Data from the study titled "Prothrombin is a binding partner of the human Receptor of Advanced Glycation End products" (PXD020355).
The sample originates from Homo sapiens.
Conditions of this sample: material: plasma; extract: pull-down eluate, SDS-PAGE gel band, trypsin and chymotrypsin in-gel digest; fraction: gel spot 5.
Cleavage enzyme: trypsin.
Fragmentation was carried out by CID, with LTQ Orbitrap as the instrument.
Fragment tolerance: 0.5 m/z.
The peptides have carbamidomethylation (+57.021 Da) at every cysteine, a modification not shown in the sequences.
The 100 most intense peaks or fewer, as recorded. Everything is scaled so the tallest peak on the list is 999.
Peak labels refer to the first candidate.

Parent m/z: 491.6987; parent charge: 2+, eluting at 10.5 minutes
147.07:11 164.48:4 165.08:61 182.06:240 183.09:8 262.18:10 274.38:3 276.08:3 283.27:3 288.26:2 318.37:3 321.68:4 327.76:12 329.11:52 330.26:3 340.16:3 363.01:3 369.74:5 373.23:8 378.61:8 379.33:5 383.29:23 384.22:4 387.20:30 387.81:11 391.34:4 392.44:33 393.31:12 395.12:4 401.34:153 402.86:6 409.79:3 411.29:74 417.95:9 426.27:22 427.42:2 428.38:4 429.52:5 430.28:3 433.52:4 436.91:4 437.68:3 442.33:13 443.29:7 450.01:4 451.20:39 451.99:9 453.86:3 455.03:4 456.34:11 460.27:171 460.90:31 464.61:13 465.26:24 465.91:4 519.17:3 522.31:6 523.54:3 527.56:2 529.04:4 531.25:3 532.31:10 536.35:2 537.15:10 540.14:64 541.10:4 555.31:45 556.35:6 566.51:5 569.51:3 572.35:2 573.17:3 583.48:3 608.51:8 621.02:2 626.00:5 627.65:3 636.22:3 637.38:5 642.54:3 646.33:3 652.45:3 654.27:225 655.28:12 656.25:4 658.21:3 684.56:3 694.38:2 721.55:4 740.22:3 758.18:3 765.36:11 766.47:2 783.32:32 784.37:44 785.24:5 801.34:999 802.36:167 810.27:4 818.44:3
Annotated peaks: 182.06 [y1 +Y], 329.11 [y2 +F], 411.29 [b4], 540.14 [b5 +E], 654.27 [b6 +N], 801.34 [b7 +F], 401.34 [b7^2], 165.08 [y1-17], 426.27 [y3-17], 555.31 [y4-17], 783.32 [b7-18], 784.37 [b7-17], 427.42 [y3-17 M+1], 541.10 [b5 M+1], 556.35 [y4-17 M+1], 655.28 [b6 M+1], 785.24 [b7-17 M+1], 802.36 [b7 M+1]
Matches:
1) HSGEENFY (0.98)
PTMs: none
Theoretical neutral mass: 981.3828 Da
Precursor error: +0.0 ppm
Share of listed intensity explained: 75%
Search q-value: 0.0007
Protein match: C4b-binding protein alpha chain (C4BPA, P04003)
Observed mass: 981.383 Da
Termini: one end was not made by the enzyme
Residues whose order the peaks leave open: H1-E4